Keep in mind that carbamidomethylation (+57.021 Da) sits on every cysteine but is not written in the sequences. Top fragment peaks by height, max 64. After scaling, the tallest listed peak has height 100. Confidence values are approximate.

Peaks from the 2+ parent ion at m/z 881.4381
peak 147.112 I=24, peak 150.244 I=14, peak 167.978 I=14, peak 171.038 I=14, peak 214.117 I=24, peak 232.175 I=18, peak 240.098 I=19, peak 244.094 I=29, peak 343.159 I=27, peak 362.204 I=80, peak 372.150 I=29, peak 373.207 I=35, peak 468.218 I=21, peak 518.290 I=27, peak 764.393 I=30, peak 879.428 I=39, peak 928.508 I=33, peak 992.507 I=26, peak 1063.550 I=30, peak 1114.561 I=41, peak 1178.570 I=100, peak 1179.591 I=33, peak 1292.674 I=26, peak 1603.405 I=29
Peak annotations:
147.112 → y1
362.204 → y3
518.290 → y5
764.393 → y7
879.428 → y8
992.507 → y9
1063.550 → y10
1178.570 → y11
214.117 → b2
343.159 → b3
928.508 → y9-CH4SO
244.094 → NE internal
372.150 → NEQ internal
Best hit: VNEQIDALDVM[Oxidation]GVNTK
Conf.: 0.99
Alternative assignments: nothing close
Modified residues: oxidation on M11
Calculated monoisotopic mass: 1760.8615 Da
Mass error: +0.1 ppm
Cleavages seen: 10 of 15
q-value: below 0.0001
Precursor neutral mass: 1760.862 Da

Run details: The sample: organism: Bdellovibrio bacteriovorus; material: cells; extract: whole cell extract; method: Q Exactive, HCD, 120 min gradient. Digestion: trypsin. Method used for fragmentation: HCD.